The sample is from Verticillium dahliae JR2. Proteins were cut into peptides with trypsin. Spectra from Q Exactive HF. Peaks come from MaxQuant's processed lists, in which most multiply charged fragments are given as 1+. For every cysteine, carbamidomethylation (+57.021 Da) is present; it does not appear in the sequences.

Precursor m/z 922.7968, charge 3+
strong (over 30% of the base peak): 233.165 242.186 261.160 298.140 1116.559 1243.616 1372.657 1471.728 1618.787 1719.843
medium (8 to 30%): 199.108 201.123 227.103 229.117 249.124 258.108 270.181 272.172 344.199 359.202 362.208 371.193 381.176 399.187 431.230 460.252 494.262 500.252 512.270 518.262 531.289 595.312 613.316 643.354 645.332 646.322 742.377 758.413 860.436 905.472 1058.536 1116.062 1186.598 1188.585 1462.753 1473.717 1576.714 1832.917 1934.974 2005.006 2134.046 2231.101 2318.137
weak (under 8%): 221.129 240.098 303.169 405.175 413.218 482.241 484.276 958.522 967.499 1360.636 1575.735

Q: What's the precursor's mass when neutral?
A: With 1.00728 as the proton mass, (m/z − 1.00728) × 3 = 2765.369 Da.

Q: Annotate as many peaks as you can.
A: 199.108 = internal-PE-CO; 201.123 = internal-VE-CO; 221.129 = internal-FT-CO; 227.103 = internal-PE; 229.117 = internal-VE; 233.165 = a2; 240.098 = internal-EGA-H2O; 249.124 = internal-FT; 258.108 = internal-EGA; 261.160 = b2; 272.172 = y2; 298.140 = internal-PEA; 344.199 = b3-H2O; 359.202 = y3; 362.208 = b3; 371.193 = y7-NH3++; 399.187 = internal-PEAT; 431.230 = b4-H2O; 460.252 = y4; 512.270 = internal-PEATL; 518.262 = b5-H2O; 531.289 = y5; 613.316 = y12-H2O++; 645.332 = y6; 758.413 = y7; 860.436 = y16++; 967.499 = y18++; 1058.536 = y9; 1116.062 = y21++; 1186.598 = y11; 1243.616 = y12; 1372.657 = y13; 1471.728 = y14; 1618.787 = y15; 1719.843 = y16; 1832.917 = y17; 2005.006 = y19; 2134.046 = y20; 2231.101 = y21; 2318.137 = y22

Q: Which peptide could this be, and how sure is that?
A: LFTSSPEATLTFVEGAGHYLNATSPR (very strong, 99%)

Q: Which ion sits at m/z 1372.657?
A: Identity of m/z 1372.657: y13 - the last 13 residues (EGAGHYLNATSPR), charge 1+.

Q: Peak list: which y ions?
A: y2, y3, y4, y5, y6, y7, y9, y11, y12, y13, y14, y15, y16, y17, y18, y19, y20, y21 and y22.

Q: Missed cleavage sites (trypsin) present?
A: Zero.